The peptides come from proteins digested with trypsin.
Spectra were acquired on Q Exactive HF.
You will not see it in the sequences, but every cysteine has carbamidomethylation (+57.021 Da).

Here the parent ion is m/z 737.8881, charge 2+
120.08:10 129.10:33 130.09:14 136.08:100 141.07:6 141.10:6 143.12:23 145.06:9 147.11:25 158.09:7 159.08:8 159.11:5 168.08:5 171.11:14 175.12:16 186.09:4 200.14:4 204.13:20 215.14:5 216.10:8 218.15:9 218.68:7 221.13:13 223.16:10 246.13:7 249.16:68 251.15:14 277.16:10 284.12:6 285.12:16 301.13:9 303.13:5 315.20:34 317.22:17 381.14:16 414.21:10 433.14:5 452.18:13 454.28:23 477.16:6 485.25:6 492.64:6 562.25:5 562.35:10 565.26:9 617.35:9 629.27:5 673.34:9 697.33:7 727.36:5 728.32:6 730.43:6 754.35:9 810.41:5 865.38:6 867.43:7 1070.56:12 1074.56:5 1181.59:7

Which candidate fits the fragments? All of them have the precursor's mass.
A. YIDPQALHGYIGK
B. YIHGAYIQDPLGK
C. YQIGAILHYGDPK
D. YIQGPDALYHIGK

D, peptide YIQGPDALYHIGK.

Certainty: very strong, 99%
What each peak is: 129.10 y1-H2O; 130.09 y1-NH3; 136.08 immonium Y; 143.12 internal IG-CO; 147.11 y1; 158.09 internal QG-CO; 171.11 internal IG; 186.09 internal QG; 204.13 y2; 223.16 internal HI-CO; 249.16 a2; 251.15 internal HI; 277.16 b2; 284.12 internal PDA; 301.13 internal YH; 317.22 y3; 414.21 internal LYH; 454.28 y4; 617.35 y5; 697.33 internal PDALYH; 728.32 b7-NH3; 730.43 y6; 1070.56 y10; 1181.59 y11-NH3
Likely interfering peptide: SGASVGIDDM[+15.9949]VIPAK (2+), giving 145.06 b2; 216.10 b3; 218.15 y2; 303.13 b4; 315.20 y3; 1074.56 y10